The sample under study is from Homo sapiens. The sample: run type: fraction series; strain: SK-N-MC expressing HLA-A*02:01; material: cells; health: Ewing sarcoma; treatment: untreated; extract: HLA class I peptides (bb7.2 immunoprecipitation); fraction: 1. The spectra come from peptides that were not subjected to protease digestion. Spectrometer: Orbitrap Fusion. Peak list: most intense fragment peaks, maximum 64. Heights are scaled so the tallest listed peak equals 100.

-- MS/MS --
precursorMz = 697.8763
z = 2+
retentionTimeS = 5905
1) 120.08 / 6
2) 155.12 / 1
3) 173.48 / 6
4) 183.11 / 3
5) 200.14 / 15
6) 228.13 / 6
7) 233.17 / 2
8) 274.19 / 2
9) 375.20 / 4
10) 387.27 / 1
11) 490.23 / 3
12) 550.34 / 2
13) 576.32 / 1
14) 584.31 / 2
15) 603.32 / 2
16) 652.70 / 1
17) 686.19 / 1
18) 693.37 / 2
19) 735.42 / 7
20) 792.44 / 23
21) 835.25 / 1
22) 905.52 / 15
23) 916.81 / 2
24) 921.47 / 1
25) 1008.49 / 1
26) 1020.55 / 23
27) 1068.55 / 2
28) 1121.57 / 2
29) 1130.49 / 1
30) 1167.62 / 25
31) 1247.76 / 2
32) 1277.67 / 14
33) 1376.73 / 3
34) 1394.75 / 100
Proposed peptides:
1. NLFDLGGQYLRV	0.99
PTMs: none; Chemical formula: C64H99N17O18; Explained intensity: 89%; Cleavages seen: 9 of 11; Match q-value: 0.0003; Source protein: Poly(U)-binding-splicing factor PUF60 (PUF60, Q9UHX1); Protein's organism: Homo sapiens
Assigned peaks: 120.08 [Imm-F], 200.14 [a(2)], 228.13 [b(2)], 274.19 [y(2)], 375.20 [b(3)], 387.27 [y(3)], 490.23 [b(4)], 550.34 [y(4)], 584.31 [y(10)++], 603.32 [b(5)], 735.42 [y(6)], 792.44 [y(7)], 905.52 [y(8)], 1008.49 [b(9)], 1020.55 [y(9)], 1121.57 [b(10)], 1167.62 [y(10)], 1277.67 [b(11)], 1394.75 [prec]